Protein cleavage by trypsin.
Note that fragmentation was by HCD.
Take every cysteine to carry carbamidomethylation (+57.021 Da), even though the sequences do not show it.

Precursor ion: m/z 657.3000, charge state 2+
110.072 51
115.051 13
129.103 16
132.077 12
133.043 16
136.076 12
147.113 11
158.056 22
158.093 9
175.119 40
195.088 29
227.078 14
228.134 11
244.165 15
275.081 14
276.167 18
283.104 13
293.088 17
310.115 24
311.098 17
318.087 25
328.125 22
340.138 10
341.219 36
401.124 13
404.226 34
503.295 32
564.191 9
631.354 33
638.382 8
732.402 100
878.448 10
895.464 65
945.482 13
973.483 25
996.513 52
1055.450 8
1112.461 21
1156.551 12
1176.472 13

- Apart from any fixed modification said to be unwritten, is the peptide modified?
  Yes, specifically carbamylation on the N-terminus.

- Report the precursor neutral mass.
  Evaluating 2 × (m/z − 1.00728) gives 1312.585 Da.

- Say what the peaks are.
  133.04 = immonium C(cam); 136.08 = immonium Y; 158.06 = b1; 158.09 = y1-NH3; 175.12 = y1; 228.13 = QV internal; 276.17 = y2; 318.09 = b2; 401.12 = b3-H2O; 404.23 = y3; 503.30 = y4; 564.19 = b4-H2O; 631.35 = y5; 732.40 = y6; 895.46 = y7; 996.51 = y8; 1156.55 = y9

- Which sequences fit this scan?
  - [Carbamyl]-NCTYTQVQTR 0.99

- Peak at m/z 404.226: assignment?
  That's y3 at m/z 404.226, in other words the last 3 residues (QTR), charge 1+.

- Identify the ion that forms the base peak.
  m/z 732.402 represents y6, namely the last 6 residues (TQVQTR), charge 1+.

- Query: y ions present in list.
  y1, y2, y3, y4, y5, y6, y7, y8 and y9.